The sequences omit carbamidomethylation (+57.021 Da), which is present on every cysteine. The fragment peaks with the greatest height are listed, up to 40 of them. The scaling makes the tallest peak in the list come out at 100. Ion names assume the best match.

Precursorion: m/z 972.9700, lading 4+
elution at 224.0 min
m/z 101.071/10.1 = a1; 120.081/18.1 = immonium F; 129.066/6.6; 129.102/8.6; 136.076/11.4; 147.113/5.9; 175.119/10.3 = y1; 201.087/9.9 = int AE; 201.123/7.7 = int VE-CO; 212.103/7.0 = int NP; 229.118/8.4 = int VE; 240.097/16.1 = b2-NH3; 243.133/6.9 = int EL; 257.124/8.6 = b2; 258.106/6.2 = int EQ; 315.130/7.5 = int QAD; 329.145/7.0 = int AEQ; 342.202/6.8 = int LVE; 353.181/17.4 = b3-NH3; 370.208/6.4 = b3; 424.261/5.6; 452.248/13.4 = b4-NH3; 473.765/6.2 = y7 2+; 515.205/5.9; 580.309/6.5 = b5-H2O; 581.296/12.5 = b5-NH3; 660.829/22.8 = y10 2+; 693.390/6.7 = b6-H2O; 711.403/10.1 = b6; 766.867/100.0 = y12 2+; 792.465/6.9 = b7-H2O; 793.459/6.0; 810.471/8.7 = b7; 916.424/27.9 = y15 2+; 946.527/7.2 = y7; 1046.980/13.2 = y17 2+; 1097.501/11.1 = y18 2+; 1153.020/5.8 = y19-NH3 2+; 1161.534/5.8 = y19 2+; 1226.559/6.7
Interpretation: QQLVELVAEQADLEQTFNPSDPDCVDRLLQCTR picked at isotope +1 90%
Modified residues: only the fixed ones; Chemical formula: C163H263N47O59S2; Monoisotopic mass: 3886.8466 Da; Explained intensity: 88%; Protein's organism: Homo sapiens; Neutral mass: 3887.851 Da (M+1 peak); Residues the ladder does not order: V4-L6, A8-E14, F17-N18, P19-D21, P22-D23, C24-D26, R27-T32

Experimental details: The biological source of the sample is Homo sapiens. Conditions of this sample: material: peripheral blood mononuclear cells; treatment: inflammatory stimulation plus dexamethasone; extract: nuclear proteins; method: Q Exactive LC-MS/MS. The protein sample was treated with trypsin for digestion. Ion dissociation was performed by HCD.